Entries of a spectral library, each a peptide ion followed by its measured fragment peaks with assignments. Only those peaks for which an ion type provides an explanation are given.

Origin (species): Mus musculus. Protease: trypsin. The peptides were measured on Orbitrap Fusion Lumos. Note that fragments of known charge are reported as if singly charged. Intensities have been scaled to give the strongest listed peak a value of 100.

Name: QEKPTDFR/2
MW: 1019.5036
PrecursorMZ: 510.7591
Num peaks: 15
158.092 6 y1-NH3
175.119 28 y1
230.114 7 a2
240.098 23 b2-H2O
305.162 6 y2-NH3
314.136 6 internal PTD
322.188 100 y2
382.211 4 y6²⁺
446.733 10 y7²⁺
501.758 25 p-H2O²⁺
538.263 6 y4
635.317 91 y5
681.319 17 b6-H2O
763.408 21 y6
892.456 60 y7
Estimated probability: 0.99

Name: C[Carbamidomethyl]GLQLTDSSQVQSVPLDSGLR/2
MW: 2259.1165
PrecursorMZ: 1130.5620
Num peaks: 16
218.059 6 b2
331.145 18 b3
432.258 27 y4
442.175 6 b4-NH3
459.203 17 b4
530.249 6 y5-NH3
572.281 6 b5
757.421 100 y7
788.357 8 b7
943.521 15 y9
1071.577 28 y10
1170.649 18 y11
1298.698 10 y12
1472.767 24 y14
1587.798 17 y15
1688.844 37 y16
Estimated probability: 0.99

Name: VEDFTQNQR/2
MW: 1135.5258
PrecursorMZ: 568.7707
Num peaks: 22
120.081 4 imm F
175.119 9 y1
201.124 42 a2
217.082 5 internal ED-CO
229.119 23 b2
245.078 4 internal ED
303.179 4 y2
344.147 15 b3
346.142 2 internal DFT-H2O
364.154 2 internal DFT
400.192 5 y3-NH3
417.222 11 y3
528.256 3 y4-NH3
545.280 21 y4
559.771 3 p-H2O²⁺
646.330 38 y5
793.398 38 y6
890.414 4 y7-H2O
891.396 6 y7-NH3
908.424 100 y7
1019.453 11 y8-H2O
1037.467 33 y8
Estimated probability: 0.99

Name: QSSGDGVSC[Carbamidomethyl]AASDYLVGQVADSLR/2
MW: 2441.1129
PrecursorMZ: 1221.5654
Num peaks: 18
375.236 31 y3
457.169 11 b5-H2O
458.154 11 b5-NH3
490.264 16 y4
515.174 21 b6-NH3
561.297 21 y5
613.262 10 b7-H2O
614.248 20 b7-NH3
660.368 17 y6
845.448 100 y8
944.518 59 y9
1057.600 22 y10
1335.688 14 y12
1422.717 57 y13
1493.770 54 y14
1564.802 22 y15
1724.839 35 y16
1811.859 79 y17
Estimated probability: 0.99